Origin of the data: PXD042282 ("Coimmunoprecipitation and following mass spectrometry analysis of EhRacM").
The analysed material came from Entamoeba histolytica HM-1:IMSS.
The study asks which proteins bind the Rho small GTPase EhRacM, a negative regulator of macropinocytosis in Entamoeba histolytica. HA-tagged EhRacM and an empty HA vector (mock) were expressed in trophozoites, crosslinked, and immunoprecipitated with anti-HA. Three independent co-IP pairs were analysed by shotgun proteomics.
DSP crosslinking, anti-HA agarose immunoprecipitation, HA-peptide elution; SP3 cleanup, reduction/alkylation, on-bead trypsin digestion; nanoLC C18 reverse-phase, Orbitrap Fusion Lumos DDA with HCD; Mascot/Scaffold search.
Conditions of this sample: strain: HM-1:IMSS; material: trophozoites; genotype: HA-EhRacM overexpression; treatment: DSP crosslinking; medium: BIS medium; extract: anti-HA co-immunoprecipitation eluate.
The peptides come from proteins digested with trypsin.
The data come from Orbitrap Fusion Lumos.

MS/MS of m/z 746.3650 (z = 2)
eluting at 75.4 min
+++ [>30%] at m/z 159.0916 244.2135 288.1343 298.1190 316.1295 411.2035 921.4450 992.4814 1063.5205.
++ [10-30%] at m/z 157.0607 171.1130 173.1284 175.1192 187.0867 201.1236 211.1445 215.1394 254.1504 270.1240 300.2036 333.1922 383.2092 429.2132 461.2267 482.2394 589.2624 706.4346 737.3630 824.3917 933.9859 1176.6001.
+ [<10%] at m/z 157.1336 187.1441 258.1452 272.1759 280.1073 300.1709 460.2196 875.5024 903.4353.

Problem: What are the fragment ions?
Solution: 333.1922 -> y2, 737.3630 -> y5, 824.3917 -> y6, 921.4450 -> y7, 461.2267 -> y7++, 992.4814 -> y8, 1063.5205 -> y9, 1176.6001 -> y10, 316.1295 -> b2, 429.2132 -> b3, 903.4353 -> y7-H2O, 298.1190 -> b2-H2O, 411.2035 -> b3-H2O, 482.2394 -> b4-H2O, 288.1343 -> a2, 272.1759 -> internal-WL-CO, 300.1709 -> internal-WL, 460.2196 -> internal-PSFQ, 589.2624 -> internal-PSFQE, 159.0916 -> imm W

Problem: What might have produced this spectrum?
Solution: EWLAAPSFQEWK [secure, 99%]

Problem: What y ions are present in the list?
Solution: y2, y5, y6, y7, y8, y9 and y10.

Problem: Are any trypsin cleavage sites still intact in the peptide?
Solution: No missed cleavages.

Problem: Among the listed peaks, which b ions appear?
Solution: b2 and b3.